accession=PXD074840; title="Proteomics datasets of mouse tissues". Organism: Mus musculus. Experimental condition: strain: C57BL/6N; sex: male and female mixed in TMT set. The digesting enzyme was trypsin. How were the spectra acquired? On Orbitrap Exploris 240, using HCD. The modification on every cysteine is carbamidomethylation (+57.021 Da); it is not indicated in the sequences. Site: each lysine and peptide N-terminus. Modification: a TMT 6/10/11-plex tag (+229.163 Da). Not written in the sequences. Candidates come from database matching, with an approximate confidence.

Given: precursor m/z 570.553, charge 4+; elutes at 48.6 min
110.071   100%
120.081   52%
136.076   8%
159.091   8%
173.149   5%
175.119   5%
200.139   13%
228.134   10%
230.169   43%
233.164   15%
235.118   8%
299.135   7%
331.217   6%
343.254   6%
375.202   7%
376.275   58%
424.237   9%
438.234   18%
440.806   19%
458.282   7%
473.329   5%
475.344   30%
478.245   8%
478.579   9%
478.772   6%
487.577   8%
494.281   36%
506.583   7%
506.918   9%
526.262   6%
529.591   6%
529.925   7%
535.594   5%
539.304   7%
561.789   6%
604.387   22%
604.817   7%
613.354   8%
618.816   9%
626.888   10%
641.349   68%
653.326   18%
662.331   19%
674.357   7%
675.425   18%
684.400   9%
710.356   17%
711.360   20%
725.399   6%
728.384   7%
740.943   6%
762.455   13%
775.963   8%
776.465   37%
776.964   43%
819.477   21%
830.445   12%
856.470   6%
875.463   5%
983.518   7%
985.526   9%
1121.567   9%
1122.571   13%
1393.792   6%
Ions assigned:
ion	m/z
Imm-H	110.071
Imm-F	120.081
Imm-Y	136.076
intact tag	230.169
int. PH	235.118
b1	331.217
y1	376.275
b5²⁺	438.234
y2	475.344
y7²⁺	478.772
b10³⁺	487.577
b2	494.281
b11³⁺	506.583
b11³⁺ iso1	506.918
b12³⁺	535.594
y3	604.387
a3	613.354
b8²⁺	618.816
b3	641.349
b9-H2O²⁺	653.326
b9²⁺	662.331
y4	675.425
y5	762.455
y6	819.477
b5	875.463
Candidate sequences:
  TYFPHFDVSHGSAQ[Deamidated]VK (0.99)
Matched intensity: 59%
Order not shown by the fragments: P4-H5, F6-V8